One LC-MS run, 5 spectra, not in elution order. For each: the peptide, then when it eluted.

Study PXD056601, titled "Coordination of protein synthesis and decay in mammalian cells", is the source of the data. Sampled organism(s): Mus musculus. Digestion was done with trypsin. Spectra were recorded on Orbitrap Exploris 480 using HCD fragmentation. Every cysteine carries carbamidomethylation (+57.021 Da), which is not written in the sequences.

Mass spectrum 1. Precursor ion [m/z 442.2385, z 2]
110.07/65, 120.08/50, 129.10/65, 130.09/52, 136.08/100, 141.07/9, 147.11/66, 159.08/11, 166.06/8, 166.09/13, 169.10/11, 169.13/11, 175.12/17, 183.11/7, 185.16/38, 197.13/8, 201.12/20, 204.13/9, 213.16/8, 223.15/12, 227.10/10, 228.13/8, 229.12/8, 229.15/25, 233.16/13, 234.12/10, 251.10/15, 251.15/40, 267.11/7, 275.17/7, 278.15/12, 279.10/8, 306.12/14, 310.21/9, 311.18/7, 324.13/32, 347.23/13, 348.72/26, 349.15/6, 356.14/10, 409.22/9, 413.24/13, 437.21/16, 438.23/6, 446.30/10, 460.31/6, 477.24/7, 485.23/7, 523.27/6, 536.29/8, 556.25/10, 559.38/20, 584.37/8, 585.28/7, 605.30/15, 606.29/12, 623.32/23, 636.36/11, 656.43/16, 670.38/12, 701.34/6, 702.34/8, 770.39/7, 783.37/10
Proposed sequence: LFANYAGK
Confidence in the match: very high
Matched peaks:
m/z 147.11: y1
m/z 204.13: y2
m/z 275.17: y3
m/z 438.23: y4
m/z 623.32: y6
m/z 770.39: y7
m/z 129.10: y1-H2O
m/z 130.09: y1-NH3
m/z 606.29: y6-NH3
m/z 233.16: a2
m/z 349.15: internal ANY
m/z 120.08: imm(F)
m/z 136.08: imm(Y)
Apparently also in the isolation window: VEPVLVTK/2 at m/z 442.78, with b2 229.12, y3 347.23, y4 460.31, y5 559.38, y6 656.43
Elution time: 65.7 minutes

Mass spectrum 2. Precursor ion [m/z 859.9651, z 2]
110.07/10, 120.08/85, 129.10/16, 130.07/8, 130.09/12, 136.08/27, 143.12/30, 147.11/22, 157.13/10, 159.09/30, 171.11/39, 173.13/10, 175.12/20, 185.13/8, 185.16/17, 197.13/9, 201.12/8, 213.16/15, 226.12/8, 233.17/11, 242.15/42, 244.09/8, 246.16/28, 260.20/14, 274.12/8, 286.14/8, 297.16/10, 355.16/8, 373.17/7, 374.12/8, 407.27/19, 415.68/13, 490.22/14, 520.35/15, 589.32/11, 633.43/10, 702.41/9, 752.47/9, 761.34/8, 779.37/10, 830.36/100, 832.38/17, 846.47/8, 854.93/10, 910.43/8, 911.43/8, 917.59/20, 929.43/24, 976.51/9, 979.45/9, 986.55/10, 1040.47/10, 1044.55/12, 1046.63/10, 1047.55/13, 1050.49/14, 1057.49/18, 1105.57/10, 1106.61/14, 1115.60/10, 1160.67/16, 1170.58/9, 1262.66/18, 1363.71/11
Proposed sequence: GLDSWNEGQVLLFLK
Confidence in the match: high
Matched peaks:
m/z 147.11: y1
m/z 260.20: y2
m/z 407.27: y3
m/z 520.35: y4
m/z 633.43: y5
m/z 917.59: y8
m/z 1046.63: y9
m/z 1160.67: y10
m/z 171.11: b2
m/z 286.14: b3
m/z 373.17: b4
m/z 129.10: y1-H2O
m/z 130.09: y1-NH3
m/z 355.16: b4-H2O
m/z 143.12: a2
m/z 120.08: imm(F)
m/z 159.09: imm(W)
Apparently also in the isolation window: VAALTFEANVLAELEK/2 at m/z 859.47, with b3 242.15, y5 589.32, y6 702.41, y9 986.55, y10 1115.60, y11 1262.66, y12 1363.71
Elution time: 127.8 minutes

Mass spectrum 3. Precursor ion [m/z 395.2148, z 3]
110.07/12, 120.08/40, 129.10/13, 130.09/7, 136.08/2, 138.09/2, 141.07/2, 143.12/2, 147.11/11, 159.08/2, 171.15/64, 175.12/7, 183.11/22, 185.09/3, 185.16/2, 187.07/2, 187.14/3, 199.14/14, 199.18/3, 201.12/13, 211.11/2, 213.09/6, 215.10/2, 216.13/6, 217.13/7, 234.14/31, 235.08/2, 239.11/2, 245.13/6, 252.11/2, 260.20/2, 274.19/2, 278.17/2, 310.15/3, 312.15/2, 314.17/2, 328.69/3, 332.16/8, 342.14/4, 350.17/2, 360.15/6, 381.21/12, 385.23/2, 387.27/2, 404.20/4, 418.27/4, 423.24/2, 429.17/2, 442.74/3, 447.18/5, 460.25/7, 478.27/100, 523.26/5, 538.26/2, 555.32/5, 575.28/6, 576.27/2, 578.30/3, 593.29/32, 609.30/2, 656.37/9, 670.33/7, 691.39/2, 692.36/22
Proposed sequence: EVADITHALSK
Confidence in the match: very high
Matched peaks:
m/z 147.11: y1
m/z 234.14: y2
m/z 418.27: y4
m/z 555.32: y5
m/z 278.17: y5^2
m/z 656.37: y6
m/z 328.69: y6^2
m/z 385.23: y7^2
m/z 442.74: y8^2
m/z 478.27: y9^2
m/z 129.10: y1-H2O
m/z 130.09: y1-NH3
m/z 216.13: y2-H2O
m/z 211.11: b2-H2O
m/z 201.12: a2
m/z 310.15: internal THA
m/z 423.24: internal ITHA
m/z 110.07: imm(H)
Elution time: 71.4 minutes

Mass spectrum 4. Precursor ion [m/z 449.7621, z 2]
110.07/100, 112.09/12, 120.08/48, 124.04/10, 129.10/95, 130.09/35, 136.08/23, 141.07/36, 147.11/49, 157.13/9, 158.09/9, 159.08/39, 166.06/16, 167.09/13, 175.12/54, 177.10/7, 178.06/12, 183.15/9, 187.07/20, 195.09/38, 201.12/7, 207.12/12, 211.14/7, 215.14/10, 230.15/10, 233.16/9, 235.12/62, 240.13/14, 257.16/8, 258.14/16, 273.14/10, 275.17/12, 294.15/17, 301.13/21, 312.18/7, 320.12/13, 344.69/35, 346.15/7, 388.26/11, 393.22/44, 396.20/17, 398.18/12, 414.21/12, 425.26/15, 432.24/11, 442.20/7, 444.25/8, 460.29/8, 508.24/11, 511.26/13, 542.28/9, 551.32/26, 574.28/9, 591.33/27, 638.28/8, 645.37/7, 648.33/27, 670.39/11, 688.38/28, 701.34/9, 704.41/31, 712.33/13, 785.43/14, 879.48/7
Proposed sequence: LPHYLQK
Confidence in the match: very high
Matched peaks:
m/z 147.11: y1
m/z 275.17: y2
m/z 388.26: y3
m/z 551.32: y4
m/z 688.38: y5
m/z 344.69: y5^2
m/z 785.43: y6
m/z 393.22: y6^2
m/z 211.14: b2
m/z 511.26: b4
m/z 129.10: y1-H2O
m/z 130.09: y1-NH3
m/z 257.16: y2-H2O
m/z 258.14: y2-NH3
m/z 183.15: a2
m/z 398.18: internal PHY
m/z 414.21: internal HYL
m/z 110.07: imm(H)
m/z 136.08: imm(Y)
Elution time: 54.2 minutes

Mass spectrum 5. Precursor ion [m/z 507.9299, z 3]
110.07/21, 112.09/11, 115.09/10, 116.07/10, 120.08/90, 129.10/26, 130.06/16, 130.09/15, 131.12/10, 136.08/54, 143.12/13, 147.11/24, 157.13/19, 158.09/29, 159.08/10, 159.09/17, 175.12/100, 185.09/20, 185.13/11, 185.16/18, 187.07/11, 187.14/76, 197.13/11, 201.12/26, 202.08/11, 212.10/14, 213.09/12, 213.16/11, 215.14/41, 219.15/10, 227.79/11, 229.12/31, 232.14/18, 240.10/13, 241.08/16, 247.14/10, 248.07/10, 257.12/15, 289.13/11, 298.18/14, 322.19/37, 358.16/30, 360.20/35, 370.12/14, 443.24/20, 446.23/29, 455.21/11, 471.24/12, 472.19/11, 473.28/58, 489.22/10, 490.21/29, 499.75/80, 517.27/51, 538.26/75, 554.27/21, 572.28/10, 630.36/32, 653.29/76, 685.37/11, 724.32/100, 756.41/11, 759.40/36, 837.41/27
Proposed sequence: TIVEELLADSEFR
Confidence in the match: very high
Matched peaks:
m/z 175.12: y1
m/z 322.19: y2
m/z 538.26: y4
m/z 653.29: y5
m/z 724.32: y6
m/z 837.41: y7
m/z 215.14: b2
m/z 685.37: b6
m/z 158.09: y1-NH3
m/z 197.13: b2-H2O
m/z 187.14: a2
m/z 157.13: internal LA-CO
m/z 159.08: internal AD-CO
m/z 185.13: internal LA
m/z 185.16: internal IV-CO
m/z 187.07: internal AD
m/z 201.12: internal VE-CO
m/z 213.16: internal IV
m/z 229.12: internal VE
m/z 358.16: internal VEE
m/z 471.24: internal IVEE
m/z 112.09: imm(R-NH3)
m/z 120.08: imm(F)
Elution time: 125.9 minutes